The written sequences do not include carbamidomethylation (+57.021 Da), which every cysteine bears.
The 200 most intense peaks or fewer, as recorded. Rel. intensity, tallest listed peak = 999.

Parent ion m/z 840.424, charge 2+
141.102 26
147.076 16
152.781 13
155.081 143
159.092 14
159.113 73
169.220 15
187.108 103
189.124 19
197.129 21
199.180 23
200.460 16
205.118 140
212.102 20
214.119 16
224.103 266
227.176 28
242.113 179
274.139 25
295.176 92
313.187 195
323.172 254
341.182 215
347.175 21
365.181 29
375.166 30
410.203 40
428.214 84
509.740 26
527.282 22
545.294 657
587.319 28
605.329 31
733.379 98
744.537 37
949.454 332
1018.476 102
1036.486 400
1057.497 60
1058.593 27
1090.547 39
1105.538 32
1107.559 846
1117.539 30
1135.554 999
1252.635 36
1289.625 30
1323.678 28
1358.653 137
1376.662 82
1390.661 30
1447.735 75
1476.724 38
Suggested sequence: RNIYWTDSVPGSVSV
Estimated probability: 99%
Also possible: none
Modifications: none
Molecular formula: C75H114N20O24
Calculated monoisotopic mass: 1678.8315 Da
Share of listed intensity explained: 78%
Cleavages seen: 7 of 14
Protein's organism: Mus musculus
Labelled peaks: 205.118 y_2 | 545.294 y_6 | 733.379 b_5 | 949.454 b_7 | 1036.486 b_8 | 1135.554 b_9 | 1289.625 b_11 | 1376.662 b_12 | 187.108 y_2-H2O | 527.282 y_6-H2O | 1018.476 b_8-H2O | 509.740 b_8-H2O^2+ | 1117.539 b_9-H2O | 1358.653 b_12-H2O | 1107.559 a_9 | 155.081 int. PG | 197.129 int. VP | 224.103 int. PGS-H2O | 242.113 int. PGS | 274.139 int. SVS | 341.182 int. SVPG | 428.214 int. PGSVS | 159.092 immonium W

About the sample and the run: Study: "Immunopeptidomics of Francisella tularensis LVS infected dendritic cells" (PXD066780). The samples were not digested with a protease. Source instrument: Q Exactive.